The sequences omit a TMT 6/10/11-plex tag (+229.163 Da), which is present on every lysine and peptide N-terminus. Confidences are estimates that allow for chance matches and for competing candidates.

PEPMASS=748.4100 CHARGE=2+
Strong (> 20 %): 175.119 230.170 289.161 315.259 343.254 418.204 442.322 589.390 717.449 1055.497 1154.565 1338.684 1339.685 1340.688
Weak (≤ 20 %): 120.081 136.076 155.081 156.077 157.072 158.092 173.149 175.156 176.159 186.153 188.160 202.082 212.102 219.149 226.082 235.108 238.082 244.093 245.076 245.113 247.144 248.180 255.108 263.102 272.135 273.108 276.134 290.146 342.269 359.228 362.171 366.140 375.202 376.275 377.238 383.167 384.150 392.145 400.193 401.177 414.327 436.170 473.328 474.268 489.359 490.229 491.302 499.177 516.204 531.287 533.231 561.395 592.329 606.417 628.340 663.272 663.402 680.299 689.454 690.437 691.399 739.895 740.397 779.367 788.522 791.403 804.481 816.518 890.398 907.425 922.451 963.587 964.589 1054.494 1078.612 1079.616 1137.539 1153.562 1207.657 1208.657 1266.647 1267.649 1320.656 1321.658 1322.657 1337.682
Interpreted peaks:
230.170  intact tag
343.254  b1
418.204  y3
442.322  b2
717.449  b4
289.161  y2
175.119  y1
315.259  a1
589.390  b3
1154.565  y9 isotope
1055.497  y8 isotope
1153.562  y9
1054.494  y8
120.081  Imm-F
272.135  y2-NH3
816.518  b5
1079.616  b7 isotope
1078.612  b7
375.202  int. VFQ
158.092  y1-NH3
276.134  int. FQ
779.367  y6
414.327  a2
689.454  a4
680.299  y5
401.177  y3-NH3
907.425  y7
263.102  int. FD
533.231  y4
400.193  y3-H2O
740.397  precursor-NH3++ isotope
245.076  int. DE
788.522  a5
964.589  b6 isotope
561.395  a3
1208.657  b8 isotope
663.272  y5-NH3
963.587  b6
739.895  precursor-NH3++
516.204  y4-NH3
890.398  y7-NH3
247.144  int. VF
1207.657  b8
474.268  int. VFQV
219.149  int. VF-CO
226.082  int. EN-H2O
490.229  int. QVFD
235.108  int. FD-CO
392.145  int. FDE
362.171  int. VFD
244.093  int. EN
Best hit: LVFQVFDENR
Estimated confidence: 0.99
Not ruled out: none close
Calculated mass: 1494.8034 Da
Share of listed intensity explained: 71%
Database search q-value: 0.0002
Protein: E3 ubiquitin-protein ligase Nedd-4 (Nedd4, Q9VVI3)
Location: 139-148
Organism: Drosophila melanogaster
Measured neutral mass: 1494.805 Da

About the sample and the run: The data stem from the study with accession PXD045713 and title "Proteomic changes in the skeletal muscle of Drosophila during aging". In terms of species, the sample is from Drosophila melanogaster. Sample details: run type: fraction series; strain: w1118; material: thorax (skeletal muscle), male; mixed conditions: age 1 week and 8 weeks; fraction: 9. enzyme=trypsin. Acquisition: HCD on Orbitrap Fusion.